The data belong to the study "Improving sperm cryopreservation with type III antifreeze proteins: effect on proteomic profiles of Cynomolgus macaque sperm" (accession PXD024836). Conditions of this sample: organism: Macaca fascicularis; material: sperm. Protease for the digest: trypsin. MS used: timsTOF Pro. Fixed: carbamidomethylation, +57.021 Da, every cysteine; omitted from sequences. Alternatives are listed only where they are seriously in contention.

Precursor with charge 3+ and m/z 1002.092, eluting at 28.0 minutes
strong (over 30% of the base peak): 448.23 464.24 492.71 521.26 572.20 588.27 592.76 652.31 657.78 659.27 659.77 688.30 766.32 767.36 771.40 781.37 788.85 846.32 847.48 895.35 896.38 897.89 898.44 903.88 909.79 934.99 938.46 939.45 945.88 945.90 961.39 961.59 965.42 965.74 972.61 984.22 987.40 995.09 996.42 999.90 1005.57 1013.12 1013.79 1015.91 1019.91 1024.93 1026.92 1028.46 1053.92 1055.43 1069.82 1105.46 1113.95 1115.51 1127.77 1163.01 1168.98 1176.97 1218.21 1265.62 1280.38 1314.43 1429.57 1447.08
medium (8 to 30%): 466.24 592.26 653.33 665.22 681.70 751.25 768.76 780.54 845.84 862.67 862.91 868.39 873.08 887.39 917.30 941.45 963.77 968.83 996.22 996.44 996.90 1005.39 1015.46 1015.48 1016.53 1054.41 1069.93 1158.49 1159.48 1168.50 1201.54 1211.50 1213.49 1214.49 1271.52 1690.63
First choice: LREECPLDTSLCTDTNCASQ[+0.9840]STTSTR
Match confidence: 98%
Alternatives: -
Elemental formula: C116H194N36O51S3
Matched intensity: 30%
Backbone bonds with an ion: 14 of 25
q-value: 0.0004
Identified fragments: y18²⁺ 996.42 | b5 688.30 | y9 939.45 | b7 898.44 | y6 652.31 | b17-NH3²⁺ 1024.93 | b15²⁺ 896.38 | b20²⁺ 1176.97 | y13 1429.57 | y17²⁺ 945.90 | y4 464.24 | b10-NH3²⁺ 592.76 | y7 781.37 | y18-H2O²⁺ 987.40 | y12²⁺ 657.78 | b6-H2O 767.36 | y19²⁺ 1053.92 | b10-H2O²⁺ 592.26 | y15²⁺ 845.84 | b15-H2O²⁺ 887.39 | y11 iso1 1214.49 | b21-H2O²⁺ 1211.50 | y11 1213.49 | y15 1690.63 | y8 868.39 | b8-NH3 996.44 | b20-NH3²⁺ 1168.50 | b10 1201.54